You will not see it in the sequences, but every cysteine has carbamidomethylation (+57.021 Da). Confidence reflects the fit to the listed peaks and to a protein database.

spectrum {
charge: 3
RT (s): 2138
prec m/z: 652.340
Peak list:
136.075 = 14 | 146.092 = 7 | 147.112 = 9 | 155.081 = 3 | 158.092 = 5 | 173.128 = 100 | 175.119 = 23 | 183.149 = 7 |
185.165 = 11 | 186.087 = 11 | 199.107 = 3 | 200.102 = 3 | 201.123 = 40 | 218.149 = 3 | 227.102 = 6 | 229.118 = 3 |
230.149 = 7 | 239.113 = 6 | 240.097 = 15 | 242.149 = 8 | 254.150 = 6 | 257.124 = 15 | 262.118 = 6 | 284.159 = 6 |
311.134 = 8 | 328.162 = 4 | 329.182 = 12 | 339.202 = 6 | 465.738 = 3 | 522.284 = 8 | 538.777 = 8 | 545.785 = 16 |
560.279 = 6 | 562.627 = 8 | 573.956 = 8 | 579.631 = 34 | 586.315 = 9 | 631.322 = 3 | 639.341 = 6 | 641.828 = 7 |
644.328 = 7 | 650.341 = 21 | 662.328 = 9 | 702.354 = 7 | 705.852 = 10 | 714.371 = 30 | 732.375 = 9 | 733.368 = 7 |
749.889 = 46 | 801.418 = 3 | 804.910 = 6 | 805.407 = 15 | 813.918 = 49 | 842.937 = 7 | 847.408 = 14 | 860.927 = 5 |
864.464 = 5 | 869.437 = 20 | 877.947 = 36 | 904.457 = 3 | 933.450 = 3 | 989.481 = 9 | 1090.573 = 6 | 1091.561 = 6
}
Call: SLQQAQQQLEEVRQNR
Certainty: confident, 99%
Cleavages seen: 9 of 15
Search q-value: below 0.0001
Taxon: Homo sapiens
Observed mass: 1953.998 Da
Matched peaks:
a2 173.128
y13++ 813.918
y12++ 749.889
b2 201.123
y14++ 877.947
y11++ 714.371
y1 175.119
y10++ 650.341
y14-NH3++ 869.437
y13-NH3++ 805.407
internal QQ 257.124
b3 329.182
y11-NH3++ 705.852
y9++ 586.315
internal LQ 242.149
y8++ 522.284
y10-NH3++ 641.828
y13-H2O++ 804.910
y1-NH3 158.092
internal QQA 328.162
internal QA 200.102
internal EV 229.118
y7++ 465.738

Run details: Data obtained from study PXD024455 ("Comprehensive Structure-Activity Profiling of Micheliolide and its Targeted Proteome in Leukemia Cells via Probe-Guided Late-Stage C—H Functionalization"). Sample source (organism): Homo sapiens. Conditions of this sample: strain: M9-ENL1; material: cell lysate; extract: neutravidin pull-down with biotinylated micheliolide probe. The proteins underwent trypsin digestion. Acquisition: HCD on Q Exactive Plus.